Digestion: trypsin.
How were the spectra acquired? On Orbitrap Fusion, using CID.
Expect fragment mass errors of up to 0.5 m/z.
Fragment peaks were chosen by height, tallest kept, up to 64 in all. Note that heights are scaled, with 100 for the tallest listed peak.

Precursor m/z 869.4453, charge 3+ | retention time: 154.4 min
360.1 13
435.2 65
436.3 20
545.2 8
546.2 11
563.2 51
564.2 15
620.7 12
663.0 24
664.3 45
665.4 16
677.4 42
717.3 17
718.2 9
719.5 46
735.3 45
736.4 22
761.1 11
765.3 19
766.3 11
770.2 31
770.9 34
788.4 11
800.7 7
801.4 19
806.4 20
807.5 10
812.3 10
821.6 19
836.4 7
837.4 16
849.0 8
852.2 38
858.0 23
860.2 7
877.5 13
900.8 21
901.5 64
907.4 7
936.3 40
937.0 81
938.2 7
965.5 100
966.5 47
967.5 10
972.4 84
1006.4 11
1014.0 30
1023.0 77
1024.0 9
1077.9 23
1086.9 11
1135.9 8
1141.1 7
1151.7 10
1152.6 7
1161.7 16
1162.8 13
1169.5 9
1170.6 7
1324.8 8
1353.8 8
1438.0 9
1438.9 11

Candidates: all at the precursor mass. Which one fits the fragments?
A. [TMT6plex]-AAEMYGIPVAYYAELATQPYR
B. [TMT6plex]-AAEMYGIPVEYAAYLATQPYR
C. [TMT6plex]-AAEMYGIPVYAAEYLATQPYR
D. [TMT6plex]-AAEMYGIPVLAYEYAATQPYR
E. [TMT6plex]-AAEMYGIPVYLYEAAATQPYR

E, sequence [TMT6plex]-AAEMYGIPVYLYEAAATQPYR.

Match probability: 99%
Labelled peaks:
m/z 435.2: y3+
m/z 563.2: y4+
m/z 664.3: y5+
m/z 735.3: y6+
m/z 806.4: y7+
m/z 877.5: y8+
m/z 1006.4: y9+
m/z 1169.5: y10+
m/z 821.6: y14++
m/z 852.2: b6+
m/z 965.5: b7+
m/z 1161.7: b9+
m/z 1324.8: b10+
m/z 663.0: b10++
m/z 719.5: b11++
m/z 801.4: b12++
m/z 900.8: b14++
m/z 936.3: b15++
m/z 972.4: b16++
m/z 1023.0: b17++
m/z 1086.9: b18++
m/z 545.2: y4-H2O+
m/z 546.2: y4-NH3+
m/z 717.3: y6-H2O+
m/z 788.4: y7-H2O+
m/z 436.3: y3+ iso1
m/z 564.2: y4+ iso1
m/z 665.4: y5+ iso1
m/z 736.4: y6+ iso1
m/z 807.5: y7+ iso1
m/z 966.5: b7+ iso1
m/z 1162.8: b9+ iso1
m/z 1170.6: y10+ iso1